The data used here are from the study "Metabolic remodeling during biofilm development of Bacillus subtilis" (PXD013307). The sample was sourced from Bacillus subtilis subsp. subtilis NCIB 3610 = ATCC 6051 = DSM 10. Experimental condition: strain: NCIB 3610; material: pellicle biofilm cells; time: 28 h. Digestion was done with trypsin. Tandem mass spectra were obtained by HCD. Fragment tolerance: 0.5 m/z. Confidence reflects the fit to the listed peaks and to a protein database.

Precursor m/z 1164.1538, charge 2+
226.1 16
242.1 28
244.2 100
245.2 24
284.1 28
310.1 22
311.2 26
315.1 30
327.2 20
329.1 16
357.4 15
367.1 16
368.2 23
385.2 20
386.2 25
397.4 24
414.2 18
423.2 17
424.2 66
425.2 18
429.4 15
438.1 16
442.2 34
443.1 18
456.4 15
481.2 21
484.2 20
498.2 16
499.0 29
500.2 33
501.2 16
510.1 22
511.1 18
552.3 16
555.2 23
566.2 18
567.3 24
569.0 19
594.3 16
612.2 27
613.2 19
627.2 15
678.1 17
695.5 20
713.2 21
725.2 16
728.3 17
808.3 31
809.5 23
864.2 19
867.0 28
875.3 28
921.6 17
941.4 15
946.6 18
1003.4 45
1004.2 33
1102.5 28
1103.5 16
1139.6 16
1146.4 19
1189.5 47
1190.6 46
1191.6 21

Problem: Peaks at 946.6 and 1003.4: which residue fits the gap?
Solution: The residue matching the gap of 56.8 is glycine (G), residue mass 57.0.

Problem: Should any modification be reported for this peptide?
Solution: No, none.

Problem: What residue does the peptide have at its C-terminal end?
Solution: Lysine, K.

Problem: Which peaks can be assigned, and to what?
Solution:
- y2, 244.2
- b5-H2O, 424.2
- y12, 1189.5
- y10, 1003.4
- b5, 442.2
- y10 13C, 1004.2
- y5, 500.2
- y3, 315.1
- y8, 875.3
- b3, 242.1
- y11, 1102.5
- b7, 612.2
- y4, 386.2
- b6, 555.2
- y4-H2O, 368.2
- a4, 327.2
- y9, 946.6
- a5, 414.2
- b5-H2O 13C, 425.2
- y7, 728.3
- b7-H2O, 594.3
- y2-H2O, 226.1
- y11 13C, 1103.5

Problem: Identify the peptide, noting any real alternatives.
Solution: IAGLSLGLTIAQSVGAFEVNAAPK
Confidence: 98%

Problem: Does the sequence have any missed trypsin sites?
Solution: No.

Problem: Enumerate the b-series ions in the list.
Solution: b3, b5, b6 and b7.

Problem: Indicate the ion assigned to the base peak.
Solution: The ion y2 accounts for m/z 244.2: the last 2 residues (PK), charge 1+.